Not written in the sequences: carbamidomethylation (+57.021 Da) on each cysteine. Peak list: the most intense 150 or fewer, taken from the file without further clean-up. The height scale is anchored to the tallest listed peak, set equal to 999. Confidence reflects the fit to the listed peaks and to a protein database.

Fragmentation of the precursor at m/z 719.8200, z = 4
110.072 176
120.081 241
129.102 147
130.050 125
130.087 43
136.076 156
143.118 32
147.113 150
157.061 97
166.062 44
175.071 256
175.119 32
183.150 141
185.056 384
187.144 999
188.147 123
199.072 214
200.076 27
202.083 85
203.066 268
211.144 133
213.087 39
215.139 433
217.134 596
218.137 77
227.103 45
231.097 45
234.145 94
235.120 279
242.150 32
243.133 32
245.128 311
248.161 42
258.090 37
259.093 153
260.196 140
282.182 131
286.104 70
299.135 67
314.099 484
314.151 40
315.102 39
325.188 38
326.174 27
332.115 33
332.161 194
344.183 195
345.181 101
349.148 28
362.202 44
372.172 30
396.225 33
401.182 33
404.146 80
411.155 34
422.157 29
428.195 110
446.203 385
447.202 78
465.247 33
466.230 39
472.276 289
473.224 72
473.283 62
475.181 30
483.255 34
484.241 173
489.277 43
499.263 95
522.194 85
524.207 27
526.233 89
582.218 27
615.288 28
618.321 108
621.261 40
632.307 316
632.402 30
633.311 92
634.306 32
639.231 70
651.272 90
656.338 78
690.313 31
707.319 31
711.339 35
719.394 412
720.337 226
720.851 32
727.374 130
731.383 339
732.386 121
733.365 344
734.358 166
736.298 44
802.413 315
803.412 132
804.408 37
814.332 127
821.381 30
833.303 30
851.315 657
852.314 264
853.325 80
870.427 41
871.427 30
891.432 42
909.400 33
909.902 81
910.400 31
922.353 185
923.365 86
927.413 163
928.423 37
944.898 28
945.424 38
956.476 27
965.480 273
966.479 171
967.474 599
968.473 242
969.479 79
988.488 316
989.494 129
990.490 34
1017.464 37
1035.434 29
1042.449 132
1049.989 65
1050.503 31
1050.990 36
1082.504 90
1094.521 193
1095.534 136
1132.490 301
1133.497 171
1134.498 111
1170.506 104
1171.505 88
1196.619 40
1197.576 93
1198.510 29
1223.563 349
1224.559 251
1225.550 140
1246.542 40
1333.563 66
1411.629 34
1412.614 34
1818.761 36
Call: DSEPFSNPLAPDGHDVDDPHSFHQSK selected as M+1
Assignment confidence: strong
Mods: none; Elemental formula: C124H175N35O45; Share of listed intensity explained: 30%; Protein's organism: Homo sapiens; Order taken from the database: D1-S2, P4-N7, P8-A10, P11-H14, D15-D17, S21-F22
Fragment ions: 110.072 immonium H | 120.081 immonium F | 129.102 y1-18 | 130.087 y1-17 | 147.113 y1 | 175.071 a2 | 185.056 b2-18 | 203.066 b2 | 234.145 y2 | 245.128 y6^3 | 282.182 internal PLA | 299.135 internal SNP | 314.099 b3-18 | 314.151 internal PFS-18 | 315.102 b3-18+i | 325.188 internal NPL | 332.115 b3 | 332.161 internal PFS | 345.181 y3-17 | 362.202 y3 | 396.225 internal NPLA | 411.155 b4-18 | 446.203 internal PFSN | 447.202 internal PFSN+i | 484.241 y8^2 | 499.263 y4 | 522.194 internal PDGHD | 621.261 internal PDGHDV | 656.338 internal PFSNPL | 733.365 y6 | 870.427 y7 | 871.427 y7+i | 909.400 y16^2 | 909.902 y16^2+i | 910.400 y16^2+2i | 967.474 y8 | 968.473 y8+i | 969.479 y8+2i | 1049.989 y19^2 | 1082.504 y9 | 1411.629 y12

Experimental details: The origin of the sample is Homo sapiens. Conditions of this sample: strain: HEK293T; material: cells; method: Q Exactive, data-dependent MS/MS. Enzyme used for proteolysis: trypsin. Fragmentation: HCD.